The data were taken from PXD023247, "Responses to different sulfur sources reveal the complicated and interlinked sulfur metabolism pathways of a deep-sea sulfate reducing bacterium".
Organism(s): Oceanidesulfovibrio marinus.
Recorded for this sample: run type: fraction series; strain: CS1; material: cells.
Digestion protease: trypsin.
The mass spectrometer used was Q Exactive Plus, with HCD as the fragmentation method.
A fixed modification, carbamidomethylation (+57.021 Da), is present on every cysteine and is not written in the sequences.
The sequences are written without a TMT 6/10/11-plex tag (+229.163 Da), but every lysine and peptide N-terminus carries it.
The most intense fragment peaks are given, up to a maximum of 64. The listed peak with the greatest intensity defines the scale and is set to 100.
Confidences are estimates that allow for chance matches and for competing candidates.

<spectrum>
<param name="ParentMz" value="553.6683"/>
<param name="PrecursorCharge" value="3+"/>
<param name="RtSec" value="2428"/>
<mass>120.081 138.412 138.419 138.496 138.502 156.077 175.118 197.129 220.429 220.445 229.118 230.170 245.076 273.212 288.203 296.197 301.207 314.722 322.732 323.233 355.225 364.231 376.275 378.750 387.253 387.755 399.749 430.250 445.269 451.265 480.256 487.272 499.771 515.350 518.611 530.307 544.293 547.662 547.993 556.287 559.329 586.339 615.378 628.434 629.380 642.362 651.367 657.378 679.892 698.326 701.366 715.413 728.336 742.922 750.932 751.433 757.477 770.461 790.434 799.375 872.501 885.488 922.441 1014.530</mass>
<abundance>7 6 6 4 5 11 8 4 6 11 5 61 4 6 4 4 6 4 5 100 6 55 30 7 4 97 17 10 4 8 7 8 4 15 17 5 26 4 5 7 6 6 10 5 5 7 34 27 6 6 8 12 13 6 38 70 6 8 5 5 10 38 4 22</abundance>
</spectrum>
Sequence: AENILDELRK (99%)
Modifications: only the fixed ones
Calculated monoisotopic mass: 1657.9769 Da
Precursor mass error: +3.7 ppm
Share of listed intensity explained: 55%
Cleavages seen: 8 of 9
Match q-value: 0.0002
From protein: Chemotaxis protein CheA (E8L03_05850, A0ABX6ND03)
Residues: 71-80
Stretches of unproven order: L8-R9
Matched peaks: 229.12: internal LD, 230.17: cleaved tag, 245.08: internal DE, 273.21: a1, 301.21: b1, 314.72: y3-NH3 2+, 323.23: y3 2+, 376.28: y1, 378.75: y4-H2O 2+, 387.76: y4 2+, 430.25: b2, 445.27: y5 2+, 515.35: y2-NH3, 544.29: b3, 547.66: p-H2O 3+, 547.99: p-NH3 3+, 615.38: y8 2+, 628.43: y3-NH3, 629.38: a4, 642.36: b9 2+, 657.38: b4, 679.89: y9 2+, 757.48: y4-NH3, 770.46: b5, 872.50: y5-NH3, 885.49: b6, 1014.53: b7